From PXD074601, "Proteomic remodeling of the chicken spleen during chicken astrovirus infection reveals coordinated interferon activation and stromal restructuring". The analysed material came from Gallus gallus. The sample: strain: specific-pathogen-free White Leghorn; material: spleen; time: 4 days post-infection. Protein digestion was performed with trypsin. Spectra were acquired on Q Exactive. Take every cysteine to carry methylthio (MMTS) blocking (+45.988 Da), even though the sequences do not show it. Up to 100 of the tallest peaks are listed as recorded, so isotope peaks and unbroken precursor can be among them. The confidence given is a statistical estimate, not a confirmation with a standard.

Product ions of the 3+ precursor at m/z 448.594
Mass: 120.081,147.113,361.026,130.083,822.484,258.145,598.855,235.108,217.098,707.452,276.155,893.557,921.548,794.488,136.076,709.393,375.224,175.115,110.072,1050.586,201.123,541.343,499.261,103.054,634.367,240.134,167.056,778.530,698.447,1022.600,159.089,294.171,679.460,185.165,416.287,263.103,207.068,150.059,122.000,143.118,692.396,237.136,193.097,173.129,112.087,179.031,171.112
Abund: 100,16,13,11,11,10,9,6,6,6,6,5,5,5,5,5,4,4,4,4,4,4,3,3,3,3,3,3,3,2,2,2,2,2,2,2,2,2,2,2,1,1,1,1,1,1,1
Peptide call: FDNLRPLIVEK
Estimated confidence: high, 99%
Other contenders: none close
Modifications: none; Monoisotopic mass: 1342.7609 Da; Matched intensity: 55%; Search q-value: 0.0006; Organism: Gallus gallus; Order not shown by the fragments: N3-R5, P6-I8
Annotated peaks: 112.09 [Imm-R-NH3]; 120.08 [Imm-F]; 147.11 [y1]; 235.11 [a2]; 258.15 [y2-H2O]; 263.10 [b2]; 276.16 [y2]; 375.22 [y3]; 499.26 [DNLR internal]; 541.34 [y9²⁺]; 598.86 [y10²⁺]; 698.45 [y6]